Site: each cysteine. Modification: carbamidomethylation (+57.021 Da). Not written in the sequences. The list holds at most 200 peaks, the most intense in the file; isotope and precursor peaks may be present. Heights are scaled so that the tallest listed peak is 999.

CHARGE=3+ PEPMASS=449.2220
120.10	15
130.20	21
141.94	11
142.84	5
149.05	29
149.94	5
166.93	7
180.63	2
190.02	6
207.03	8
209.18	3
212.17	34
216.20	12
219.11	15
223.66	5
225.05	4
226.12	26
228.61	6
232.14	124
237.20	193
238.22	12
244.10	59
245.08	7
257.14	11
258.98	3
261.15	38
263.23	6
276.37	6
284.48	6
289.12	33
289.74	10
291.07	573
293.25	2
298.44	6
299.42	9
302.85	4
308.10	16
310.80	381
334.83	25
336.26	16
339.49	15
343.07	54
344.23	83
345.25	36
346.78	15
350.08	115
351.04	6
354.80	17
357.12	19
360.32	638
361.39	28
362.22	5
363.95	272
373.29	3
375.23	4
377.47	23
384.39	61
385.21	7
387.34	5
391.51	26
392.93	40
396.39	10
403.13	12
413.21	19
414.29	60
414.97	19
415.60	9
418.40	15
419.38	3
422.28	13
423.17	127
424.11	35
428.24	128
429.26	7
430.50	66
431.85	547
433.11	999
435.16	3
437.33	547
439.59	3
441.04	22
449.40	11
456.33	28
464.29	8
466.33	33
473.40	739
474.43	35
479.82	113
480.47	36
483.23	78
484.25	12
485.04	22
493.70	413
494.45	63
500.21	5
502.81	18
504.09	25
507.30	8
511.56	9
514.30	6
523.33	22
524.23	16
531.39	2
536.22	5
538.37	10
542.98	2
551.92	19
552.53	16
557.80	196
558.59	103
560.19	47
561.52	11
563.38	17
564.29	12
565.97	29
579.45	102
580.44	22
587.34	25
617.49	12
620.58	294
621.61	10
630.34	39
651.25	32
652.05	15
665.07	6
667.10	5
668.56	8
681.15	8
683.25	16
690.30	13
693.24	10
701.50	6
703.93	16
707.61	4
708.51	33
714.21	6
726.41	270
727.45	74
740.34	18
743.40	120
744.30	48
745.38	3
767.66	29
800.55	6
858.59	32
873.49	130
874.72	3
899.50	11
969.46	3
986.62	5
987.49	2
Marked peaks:
- y2, 232.14
- y3, 360.32
- y4, 473.40
- y4(2+), 237.20
- y5, 620.58
- y5(2+), 310.80
- y6, 767.66
- y6(2+), 384.39
- b5, 579.45
- b6, 726.41
- b6(2+), 363.95
- b7, 873.49
- b7(2+), 437.33
- b8(2+), 493.70
- b9(2+), 557.80
- y4-NH3, 456.33
- b7-H2O(2+), 428.24
- y3 isotope, 361.39
- y4 isotope, 474.43
- b5 isotope, 580.44
- y5 isotope, 621.61
- b6 isotope, 727.45
Best hit: DKDGYFFIQGR
Estimated probability: 98%
Close rivals: none in contention
Calculated monoisotopic mass: 1344.6463 Da
Mass error: -1.5 ppm
Backbone bonds with an ion: 5 of 10
Precursor neutral mass: 1344.644 Da
Stretches of unproven order: D1-Y5, G10-R11

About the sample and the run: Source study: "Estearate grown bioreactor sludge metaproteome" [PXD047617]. Proteins separated by SDS-PAGE (NuPAGE Bis-Tris), 12 gel fractions per sample, in-gel trypsin digestion; nanoLC (Ultimate 3000) coupled to LTQ-Orbitrap MS/MS. Sample conditions: organism: bioreactor sludge metagenome; material: anaerobic bioreactor sludge; extract: SDS-PAGE gel fraction, trypsin digest; method: nanoLC-MS/MS, LTQ-Orbitrap. Proteolytic enzyme: trypsin. Fragmentation by CID. MS2 resolution: low (0.5 m/z tolerance).